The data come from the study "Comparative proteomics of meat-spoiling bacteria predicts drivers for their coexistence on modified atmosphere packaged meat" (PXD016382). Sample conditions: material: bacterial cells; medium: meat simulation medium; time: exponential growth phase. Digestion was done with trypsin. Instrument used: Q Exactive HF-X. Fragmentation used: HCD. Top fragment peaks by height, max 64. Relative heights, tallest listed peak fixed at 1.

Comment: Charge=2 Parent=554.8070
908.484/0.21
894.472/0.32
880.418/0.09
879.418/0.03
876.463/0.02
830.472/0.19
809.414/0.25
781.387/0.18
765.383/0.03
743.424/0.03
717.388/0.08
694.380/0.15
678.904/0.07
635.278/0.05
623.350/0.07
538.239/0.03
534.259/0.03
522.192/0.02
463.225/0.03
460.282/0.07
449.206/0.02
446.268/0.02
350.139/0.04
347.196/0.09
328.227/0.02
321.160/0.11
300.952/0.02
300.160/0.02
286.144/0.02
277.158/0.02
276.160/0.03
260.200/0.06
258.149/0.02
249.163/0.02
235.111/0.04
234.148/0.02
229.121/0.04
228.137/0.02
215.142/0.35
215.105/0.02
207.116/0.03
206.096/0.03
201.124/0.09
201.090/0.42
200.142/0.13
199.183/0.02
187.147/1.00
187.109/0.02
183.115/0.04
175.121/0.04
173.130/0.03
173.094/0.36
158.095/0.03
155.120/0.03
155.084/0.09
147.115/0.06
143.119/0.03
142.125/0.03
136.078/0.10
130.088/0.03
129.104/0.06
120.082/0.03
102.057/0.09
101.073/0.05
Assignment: TILSTM(ox)ADIK
Confidence in the match: confident, 99%
Modifications: oxidation on M6
Chemical formula: C47H85N11O17S
Precursor error: +13.4 ppm
Explained intensity: 41%
Cleavages seen: 5 of 9
Protein match: Glutamate--tRNA ligase (gltX, A0ABM9V7U8)
Location: 484-493
Precursor neutral mass: 1107.599 Da
Residues whose order the peaks leave open: T1-I2, S4-M6, A7-D8
Fragment assignments: 187.15 -> a2, 215.14 -> b2, 894.47 -> y8, 830.47 -> y8-CH4SO, 781.39 -> y7, 717.39 -> y7-CH4SO, 260.20 -> y2, 129.10 -> y1-H2O, 147.12 -> y1, 130.09 -> y1-NH3, 446.27 -> y4, 328.23 -> b3, 876.46 -> y8-H2O
Looks chimeric with: AEVDAYLAEK (2+), giving 201.09 -> b2, 276.16 -> y2, 300.16 -> b3, 347.20 -> y3, 460.28 -> y4, 623.35 -> y5, 809.41 -> y7, 908.48 -> y8